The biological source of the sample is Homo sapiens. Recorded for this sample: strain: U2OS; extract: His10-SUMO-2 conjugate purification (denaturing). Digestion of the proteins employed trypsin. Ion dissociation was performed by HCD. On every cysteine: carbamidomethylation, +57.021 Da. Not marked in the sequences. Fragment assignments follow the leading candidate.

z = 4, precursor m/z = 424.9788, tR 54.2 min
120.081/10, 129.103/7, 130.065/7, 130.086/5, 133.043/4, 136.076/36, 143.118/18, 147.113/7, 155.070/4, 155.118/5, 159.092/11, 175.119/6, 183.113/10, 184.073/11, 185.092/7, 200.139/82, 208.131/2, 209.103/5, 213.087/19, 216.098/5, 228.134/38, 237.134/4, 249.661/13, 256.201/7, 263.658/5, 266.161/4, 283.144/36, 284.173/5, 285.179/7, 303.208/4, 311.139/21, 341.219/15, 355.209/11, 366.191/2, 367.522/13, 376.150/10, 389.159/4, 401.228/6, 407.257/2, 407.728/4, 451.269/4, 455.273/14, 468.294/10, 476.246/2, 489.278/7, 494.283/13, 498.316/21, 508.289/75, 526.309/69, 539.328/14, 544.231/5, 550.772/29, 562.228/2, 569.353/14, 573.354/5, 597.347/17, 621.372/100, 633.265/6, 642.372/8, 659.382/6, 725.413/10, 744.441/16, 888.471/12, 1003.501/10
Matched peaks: y1 +K 147.11; y2 +H 284.17; y3 +A 355.21; y4 +L 468.29; y5 +A 539.33; y6 +W 725.41; y7 +Y 888.47; y8 +D 1003.50; y9+++ +P 367.52; b5 455.27; b6 +A 526.31; b6++ 263.66; b7 +A 597.35; y1-H2O 129.10; y1-NH3 130.09; y2-H2O 266.16; y4-NH3 451.27; a6 498.32; a7 569.35; internal PDY 376.15; internal PDYW 562.23; internal PDYWA 633.27; Y immonium 136.08; W immonium 159.09
Call: LRAGGAAPDYWALAHK
Posterior probability: 0.99
Molecular formula: C78H117N23O20; Monoisotopic mass: 1695.8845 Da; Precursor error: +0.9 ppm; Matched intensity: 34%; Cleavages seen: 11 of 15; Protein match: IQ motif and SEC7 domain-containing protein 1 (IQSEC1, Q6DN90); Protein positions: 334-349; Protein's organism: Homo sapiens; Precursor neutral mass: 1695.886 Da; Order taken from the database: L1-G5